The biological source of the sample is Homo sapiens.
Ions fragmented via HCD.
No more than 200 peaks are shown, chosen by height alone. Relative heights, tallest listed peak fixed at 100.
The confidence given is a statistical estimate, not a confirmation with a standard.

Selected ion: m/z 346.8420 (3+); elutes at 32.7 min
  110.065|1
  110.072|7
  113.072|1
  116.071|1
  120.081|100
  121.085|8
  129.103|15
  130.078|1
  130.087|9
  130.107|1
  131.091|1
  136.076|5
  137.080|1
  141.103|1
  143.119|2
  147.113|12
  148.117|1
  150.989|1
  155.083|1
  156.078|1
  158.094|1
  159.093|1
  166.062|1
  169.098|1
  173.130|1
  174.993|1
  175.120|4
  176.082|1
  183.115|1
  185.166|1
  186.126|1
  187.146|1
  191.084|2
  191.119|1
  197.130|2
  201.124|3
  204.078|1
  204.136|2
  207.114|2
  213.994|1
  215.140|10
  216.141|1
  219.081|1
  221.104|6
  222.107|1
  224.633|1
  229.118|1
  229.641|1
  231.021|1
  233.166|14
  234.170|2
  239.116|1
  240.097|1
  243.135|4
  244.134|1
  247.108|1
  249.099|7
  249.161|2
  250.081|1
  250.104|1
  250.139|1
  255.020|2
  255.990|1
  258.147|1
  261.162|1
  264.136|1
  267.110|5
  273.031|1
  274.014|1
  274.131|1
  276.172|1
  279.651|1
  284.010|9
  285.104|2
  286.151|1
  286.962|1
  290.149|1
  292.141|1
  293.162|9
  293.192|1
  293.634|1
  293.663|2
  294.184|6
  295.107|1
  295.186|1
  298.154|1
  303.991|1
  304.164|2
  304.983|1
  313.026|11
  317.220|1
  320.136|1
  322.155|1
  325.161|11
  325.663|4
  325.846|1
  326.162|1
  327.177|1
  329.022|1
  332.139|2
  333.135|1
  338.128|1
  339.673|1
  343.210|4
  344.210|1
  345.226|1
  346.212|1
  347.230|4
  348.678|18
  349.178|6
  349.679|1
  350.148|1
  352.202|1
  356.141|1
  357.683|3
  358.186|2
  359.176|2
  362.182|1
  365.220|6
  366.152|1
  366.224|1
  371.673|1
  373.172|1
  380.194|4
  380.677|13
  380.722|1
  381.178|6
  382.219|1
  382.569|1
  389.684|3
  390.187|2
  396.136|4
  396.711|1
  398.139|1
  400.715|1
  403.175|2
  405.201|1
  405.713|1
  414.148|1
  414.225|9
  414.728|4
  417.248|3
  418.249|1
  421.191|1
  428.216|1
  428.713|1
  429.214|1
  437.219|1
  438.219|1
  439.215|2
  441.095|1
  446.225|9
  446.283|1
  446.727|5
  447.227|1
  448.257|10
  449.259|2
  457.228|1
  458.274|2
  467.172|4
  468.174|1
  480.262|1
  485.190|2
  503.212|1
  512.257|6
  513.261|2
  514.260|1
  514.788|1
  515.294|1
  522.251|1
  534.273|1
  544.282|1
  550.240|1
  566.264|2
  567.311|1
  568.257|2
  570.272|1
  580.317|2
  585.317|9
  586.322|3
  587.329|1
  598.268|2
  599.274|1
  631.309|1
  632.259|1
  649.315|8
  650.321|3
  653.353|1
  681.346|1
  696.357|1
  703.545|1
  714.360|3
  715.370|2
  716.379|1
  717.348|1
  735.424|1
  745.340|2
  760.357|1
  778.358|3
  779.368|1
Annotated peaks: 147.113 y1; 294.184 y2; 365.220 y3; 183.115 y3^2+; 512.257 y4; 649.315 y5; 325.161 y5^2+; 778.358 y6; 389.684 y6^2+; 446.225 y7^2+; 261.162 b2; 264.136 b4^2+; 745.340 b6; 373.172 b6^2+; 129.103 y1-18; 130.087 y1-17; 276.172 y2-18; 448.257 y4-64; 585.317 y5-64; 293.162 y5-64^2+; 714.360 y6-64; 357.683 y6-64^2+; 380.677 y6-18^2+; 414.225 y7-64^2+; 437.219 y7-18^2+; 233.166 a2; 215.140 internal LE-28; 219.081 internal M(ox)A; 239.116 internal EH-28; 243.135 internal LE; 249.099 internal EH-18; 267.110 internal EH; 285.104 internal HM(ox); 356.141 internal HM(ox)A; 362.182 internal LEH-18; 366.152 internal M(ox)AF; 380.194 internal LEH; 396.136 internal EHM(ox)-18; 414.148 internal EHM(ox); 503.212 internal HM(ox)AF; 110.072 H immonium; 120.081 F immonium; 121.085 F immonium isotope; 130.107 y1-18 isotope; 131.091 y1-17 isotope; 148.117 y1 isotope; 216.141 internal LE-28 isotope; 234.170 a2 isotope; 250.104 internal EH-18 isotope; 293.663 y5-64^2+ isotope; 295.186 y2 isotope; 325.663 y5^2+ isotope; 326.162 y5^2+ 2nd isotope; 358.186 y6-64^2+ isotope; 366.224 y3 isotope; 381.178 y6-18^2+ isotope; 390.187 y6^2+ isotope; 414.728 y7-64^2+ isotope; 446.727 y7^2+ isotope; 447.227 y7^2+ 2nd isotope; 449.259 y4-64 isotope; 513.261 y4 isotope; 514.260 y4 2nd isotope; 586.322 y5-64 isotope; 587.329 y5-64 2nd isotope; 650.321 y5 isotope; 715.370 y6-64 isotope; 716.379 y6-64 2nd isotope; 779.368 y6 isotope
Call: FLEHM(ox)AFK (confident)
Mods: oxidation on M5 | Formula: C49H71N11O12S | Monoisotopic mass: 1037.5004 Da | Explained intensity: 69% | Bonds covered: 7 of 7 | Source protein: Mitochondrial-processing peptidase subunit beta (PMPCB, O75439) | Organism: Homo sapiens | Order not shown by the fragments: none